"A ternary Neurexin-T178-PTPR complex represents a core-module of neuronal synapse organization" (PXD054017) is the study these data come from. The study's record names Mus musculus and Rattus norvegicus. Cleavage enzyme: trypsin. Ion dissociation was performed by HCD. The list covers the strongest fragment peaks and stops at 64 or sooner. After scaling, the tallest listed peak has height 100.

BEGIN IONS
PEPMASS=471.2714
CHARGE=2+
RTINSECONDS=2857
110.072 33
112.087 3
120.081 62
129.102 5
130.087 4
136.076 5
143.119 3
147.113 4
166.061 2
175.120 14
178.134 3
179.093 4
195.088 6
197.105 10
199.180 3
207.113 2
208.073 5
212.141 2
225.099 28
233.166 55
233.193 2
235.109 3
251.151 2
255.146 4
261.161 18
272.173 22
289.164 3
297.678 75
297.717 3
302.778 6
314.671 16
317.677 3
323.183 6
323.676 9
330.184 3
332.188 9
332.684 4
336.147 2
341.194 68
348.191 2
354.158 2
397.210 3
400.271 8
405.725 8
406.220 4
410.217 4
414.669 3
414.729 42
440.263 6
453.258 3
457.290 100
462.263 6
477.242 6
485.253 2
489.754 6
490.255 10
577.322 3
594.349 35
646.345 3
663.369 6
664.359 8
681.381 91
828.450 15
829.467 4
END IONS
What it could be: {"LFSHGKPR": "99%"}
Chemical formula: C43H68N14O10
Precursor mass error: +4.2 ppm
Cleavages seen: 7 of 7
Neutral mass: 940.528 Da
Residues the ladder does not order: none
Interpreted peaks: H immonium at 110.072, R-NH3 immonium at 112.087, F immonium at 120.081, y1 at 175.120, internal-HG at 195.088, internal-SH-CO at 197.105, internal-FS-CO at 207.113, internal-SH at 225.099, a2 at 233.166, internal-FS at 235.109, y2-NH3 at 255.146, b2 at 261.161, y2 at 272.173, y5-NH3 2+ at 289.164, y5 2+ at 297.678, internal-HGK at 323.183, b3-H2O at 330.184, y6-H2O 2+ at 332.188, y6-NH3 2+ at 332.684, y6 2+ at 341.194, b3 at 348.191, y3 at 400.271, y7-H2O 2+ at 405.725, y7-NH3 2+ at 406.220, internal-SHGK at 410.217, y7 2+ at 414.729, y4-NH3 at 440.263, y4 at 457.290, p-H2O 2+ at 462.263, b4 at 485.253, y5-NH3 at 577.322, y5 at 594.349, y6-H2O at 663.369, y6-NH3 at 664.359, y6 at 681.381, y7 at 828.450